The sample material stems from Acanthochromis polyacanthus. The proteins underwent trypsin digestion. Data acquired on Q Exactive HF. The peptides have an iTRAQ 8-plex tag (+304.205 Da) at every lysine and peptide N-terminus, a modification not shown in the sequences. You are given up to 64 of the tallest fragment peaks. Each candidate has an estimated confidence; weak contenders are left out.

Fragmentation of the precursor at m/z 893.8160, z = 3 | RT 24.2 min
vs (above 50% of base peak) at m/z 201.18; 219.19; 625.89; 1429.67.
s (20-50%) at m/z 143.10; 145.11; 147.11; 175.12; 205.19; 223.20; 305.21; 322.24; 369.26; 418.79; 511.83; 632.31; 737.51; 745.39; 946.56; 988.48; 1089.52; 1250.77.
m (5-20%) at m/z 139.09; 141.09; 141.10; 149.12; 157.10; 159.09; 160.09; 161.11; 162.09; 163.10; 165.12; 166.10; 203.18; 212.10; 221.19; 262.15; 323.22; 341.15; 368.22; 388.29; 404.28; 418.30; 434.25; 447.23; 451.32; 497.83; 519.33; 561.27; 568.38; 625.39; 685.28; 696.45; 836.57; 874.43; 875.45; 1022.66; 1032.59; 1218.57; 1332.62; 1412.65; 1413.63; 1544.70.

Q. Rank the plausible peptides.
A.
1) KVWLDPNETNEIANANSR - confident

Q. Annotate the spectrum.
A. 159.09: immonium W; 175.12: y1; 212.10: internal-PN; 262.15: y2; 305.21: intact tag; 341.15: internal-PNE; 369.26: b1²⁺; 418.79: b2²⁺; 447.23: y4; 511.83: b3²⁺; 561.27: y5; 568.38: b4²⁺; 625.89: b5²⁺; 632.31: y6; 685.28: internal-PNETNE; 737.51: b1; 745.39: y7; 836.57: b2; 874.43: y8; 988.48: y9; 1022.66: b3; 1089.52: y10; 1218.57: y11; 1250.77: b5; 1332.62: y12; 1412.65: y13-NH3; 1429.67: y13; 1544.70: y14

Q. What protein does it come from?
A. Ribosomal protein L19 (A0A3Q1FG94), residues 21 to 38; number of other genes with the same peptide: 3.

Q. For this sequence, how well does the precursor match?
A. Against the calculated m/z of 893.8152, the error is +0.9 ppm.

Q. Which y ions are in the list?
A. y1, y2, y4, y5, y6, y7, y8, y9, y10, y11, y12, y13 and y14.

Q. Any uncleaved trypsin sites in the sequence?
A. The missed-cleavage count is 1, with no cut after K1.